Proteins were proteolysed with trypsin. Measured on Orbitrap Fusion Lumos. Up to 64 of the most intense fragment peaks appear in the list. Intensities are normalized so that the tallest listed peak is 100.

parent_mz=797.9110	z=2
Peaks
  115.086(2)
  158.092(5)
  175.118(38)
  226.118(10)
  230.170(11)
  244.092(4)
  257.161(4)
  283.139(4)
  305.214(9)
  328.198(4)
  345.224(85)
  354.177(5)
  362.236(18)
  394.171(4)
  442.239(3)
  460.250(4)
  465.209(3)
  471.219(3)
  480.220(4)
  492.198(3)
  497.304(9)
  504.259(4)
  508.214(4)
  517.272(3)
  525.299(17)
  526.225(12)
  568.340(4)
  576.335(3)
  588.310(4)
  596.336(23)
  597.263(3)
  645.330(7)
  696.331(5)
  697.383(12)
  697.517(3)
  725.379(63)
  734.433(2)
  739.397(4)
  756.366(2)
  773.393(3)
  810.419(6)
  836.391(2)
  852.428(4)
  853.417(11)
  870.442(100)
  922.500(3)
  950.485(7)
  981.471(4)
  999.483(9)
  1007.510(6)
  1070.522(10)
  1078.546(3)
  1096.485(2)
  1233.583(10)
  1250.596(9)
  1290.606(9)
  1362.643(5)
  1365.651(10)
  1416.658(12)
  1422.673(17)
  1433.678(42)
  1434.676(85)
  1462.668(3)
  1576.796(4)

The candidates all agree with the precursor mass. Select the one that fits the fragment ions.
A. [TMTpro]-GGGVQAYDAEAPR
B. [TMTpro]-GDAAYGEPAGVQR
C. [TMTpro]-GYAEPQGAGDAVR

[TMTpro]-GYAEPQGAGDAVR (C).

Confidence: 0.99
Peaks accounted for: 175.12 = y1+ | 345.22 = y3+ | 460.25 = y4+ | 517.27 = y5+ | 588.31 = y6+ | 645.33 = y7+ | 773.39 = y8+ | 870.44 = y9+ | 999.48 = y10+ | 1070.52 = y11+ | 1233.58 = y12+ | 362.24 = b1+ | 525.30 = b2+ | 596.34 = b3+ | 725.38 = b4+ | 950.49 = b6+ | 1007.51 = b7+ | 1078.55 = b8+ | 1250.60 = b10+ | 158.09 = y1-NH3+ | 257.16 = y2-NH3+ | 328.20 = y3-NH3+ | 442.24 = y4-H2O+ | 756.37 = y8-NH3+ | 852.43 = y9-H2O+ | 853.42 = y9-NH3+ | 981.47 = y10-H2O+ | 497.30 = a2+ | 568.34 = a3+ | 697.38 = a4+ | 922.50 = a6+ | 226.12 = internal PQ | 244.09 = internal AGD | 283.14 = internal PQG | 354.18 = internal PQGA | 526.23 = internal PQGAGD | 305.21 = tag ion